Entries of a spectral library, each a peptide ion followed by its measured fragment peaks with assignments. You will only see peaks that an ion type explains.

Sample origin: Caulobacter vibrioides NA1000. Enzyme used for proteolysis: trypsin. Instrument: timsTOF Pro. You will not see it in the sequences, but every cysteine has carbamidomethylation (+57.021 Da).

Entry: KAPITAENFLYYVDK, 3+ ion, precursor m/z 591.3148
244.128;7 = y2-18
277.156;4 = int. LY
315.128;4 = int. AEN
361.209;17 = y3
375.205;12 = int. NFL
400.713;5 = y6^2+
404.220;4 = b8-18^2+
410.279;8 = b4
413.226;5 = b8^2+
416.180;4 = int. TAEN
424.224;5 = int. FLY
440.217;5 = int. LYY
477.752;6 = b9-18^2+
493.313;6 = b5-18
511.333;7 = b5
524.264;30 = y4
564.342;5 = b6-18
582.363;9 = b6
687.336;100 = y5
711.400;19 = b7
800.415;29 = y6
808.419;11 = b8-17
825.446;42 = b8
947.483;16 = y7
955.480;5 = b9-17
972.514;32 = b9
1061.518;14 = y8
Confidence: 99%

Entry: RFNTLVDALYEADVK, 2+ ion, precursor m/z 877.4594
246.179;2 = y2
304.177;2 = b2
343.200;2 = y3-18
361.211;2 = y3
432.249;5 = y4
459.247;3 = b8^2+
746.356;1 = b13-17^2+
837.437;1 = y7
868.452;4 = precursor-18^2+
899.462;1 = b8-18
908.473;2 = y8
917.467;2 = b8
1030.572;2 = b9
1322.655;1 = b11
1753.915;100 = precursor
Confidence: 99%